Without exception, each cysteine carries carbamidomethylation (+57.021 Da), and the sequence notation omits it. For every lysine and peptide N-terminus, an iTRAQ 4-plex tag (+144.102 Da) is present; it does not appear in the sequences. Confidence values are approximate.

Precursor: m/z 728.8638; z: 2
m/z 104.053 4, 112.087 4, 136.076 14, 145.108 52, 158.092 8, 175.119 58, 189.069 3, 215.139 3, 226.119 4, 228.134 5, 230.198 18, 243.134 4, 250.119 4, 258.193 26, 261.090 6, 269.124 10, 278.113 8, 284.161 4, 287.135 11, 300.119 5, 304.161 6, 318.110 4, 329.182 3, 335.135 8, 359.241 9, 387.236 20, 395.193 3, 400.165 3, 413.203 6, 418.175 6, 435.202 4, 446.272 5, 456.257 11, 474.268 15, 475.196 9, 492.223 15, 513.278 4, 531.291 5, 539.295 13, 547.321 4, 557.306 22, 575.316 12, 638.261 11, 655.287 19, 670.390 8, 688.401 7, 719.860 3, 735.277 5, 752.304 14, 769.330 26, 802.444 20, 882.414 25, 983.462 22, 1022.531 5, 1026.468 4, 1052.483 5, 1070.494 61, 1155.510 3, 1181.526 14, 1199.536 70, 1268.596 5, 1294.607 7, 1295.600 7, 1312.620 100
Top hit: LESTLNYGMER
How sure: 99%
Calculated monoisotopic mass: 1455.7150 Da
Precursor error: -1.3 ppm
Intensity explained: 78%
Bond coverage: 10 of 10
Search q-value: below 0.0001
From protein: Coatomer subunit beta' (Copb2, O55029)
Location: 263-273
Neutral mass: 1455.713 Da
Order not shown by the fragments: none
Peak annotations:
ion	m/z
y1	175.119
y2	304.161
y3	435.202
y4	492.223
y5	655.287
y6	769.330
y7	882.414
y8	983.462
y9	1070.494
y10	1199.536
b1	258.193
b2	387.236
b3	474.268
b4	575.316
b5	688.401
b6	802.444
b8	1022.531
y1-NH3	158.092
y2-NH3	287.135
y3-NH3	418.175
y4-NH3	475.196
y5-NH3	638.261
y6-NH3	752.304
y9-H2O	1052.483
y10-H2O	1181.526
b3-H2O	456.257
b4-H2O	557.306
b5-H2O	670.390
a1	230.198
a2	359.241
a3	446.272
a4	547.321
p-H2O++	719.860
internal GM	189.069
internal TL	215.139
internal LN	228.134
internal NY-CO	250.119
internal ME	261.090
internal NY	278.113
internal GME	318.110
internal TLN	329.182
internal NYG	335.135
imm M	104.053
imm R-NH3	112.087
imm Y	136.076
cleaved tag	145.108

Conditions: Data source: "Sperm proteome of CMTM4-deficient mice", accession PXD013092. Sample origin: Mus musculus. Sample details: material: sperm; itraq mix: Cmtm4 knockout and wild type. Cleavage enzyme: trypsin. Note that the instrument was Q Exactive.